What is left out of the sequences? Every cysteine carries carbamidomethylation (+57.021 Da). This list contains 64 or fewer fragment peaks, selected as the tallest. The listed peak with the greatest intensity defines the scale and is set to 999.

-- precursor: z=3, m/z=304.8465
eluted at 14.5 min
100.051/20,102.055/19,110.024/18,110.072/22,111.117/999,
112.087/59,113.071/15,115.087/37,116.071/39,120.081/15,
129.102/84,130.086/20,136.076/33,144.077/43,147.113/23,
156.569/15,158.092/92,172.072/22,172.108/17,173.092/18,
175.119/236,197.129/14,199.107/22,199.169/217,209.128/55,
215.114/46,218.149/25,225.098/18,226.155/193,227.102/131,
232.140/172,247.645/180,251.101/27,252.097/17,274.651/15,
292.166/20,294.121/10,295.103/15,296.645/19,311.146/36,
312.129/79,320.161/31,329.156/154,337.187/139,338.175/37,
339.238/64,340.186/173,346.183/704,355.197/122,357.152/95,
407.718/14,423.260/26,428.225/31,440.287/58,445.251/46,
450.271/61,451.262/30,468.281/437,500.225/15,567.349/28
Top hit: KPELVNGR 99%
Mods: none
Elemental formula: C39H69N13O12
Error: -1.3 ppm
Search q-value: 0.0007
Taxon: Homo sapiens
Order taken from the database: K1-P2
Peak identities:
| m/z | ion |
|---|---|
| 346.183 | y3 |
| 468.281 | b4 |
| 175.119 | y1 |
| 226.155 | b2 |
| 340.186 | int(PEL) |
| 232.140 | y2 |
| 329.156 | y3-NH3 |
| 337.187 | b3-H2O |
| 227.102 | int(PE) |
| 355.197 | b3 |
| 158.092 | y1-NH3 |
| 450.271 | b4-H2O |
| 112.087 | imm(R-NH3) |
| 440.287 | a4 |
| 209.128 | b2-NH3 |
| 215.114 | y2-NH3 |
| 445.251 | y4 |
| 144.077 | int(NG-CO) |
| 428.225 | y4-NH3 |
| 567.349 | b5 |
| 172.072 | int(NG) |
| 199.107 | int(PE-CO) |
| 102.055 | imm(E) |

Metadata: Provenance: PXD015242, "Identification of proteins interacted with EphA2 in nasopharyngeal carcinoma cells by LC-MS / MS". Biological source: Homo sapiens. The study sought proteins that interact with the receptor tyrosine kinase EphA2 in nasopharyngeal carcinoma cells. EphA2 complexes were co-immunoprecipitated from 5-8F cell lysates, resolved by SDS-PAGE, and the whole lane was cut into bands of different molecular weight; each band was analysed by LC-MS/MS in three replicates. NP-40 lysates of 5-8F cells; anti-EphA2 co-immunoprecipitation with Protein G-Sepharose; SDS-PAGE with Coomassie staining; gel bands excised and in-gel trypsin digested; nanoLC-MS/MS on Q Exactive; Mascot search against Swiss-Prot human. Recorded for this sample: strain: 5-8F nasopharyngeal carcinoma cell line; material: cell lysate; health: nasopharyngeal carcinoma; extract: anti-EphA2 co-immunoprecipitate, SDS-PAGE in-gel tryptic digest. The protease used was trypsin. Spectra were acquired by HCD fragmentation; the instrument was Q Exactive.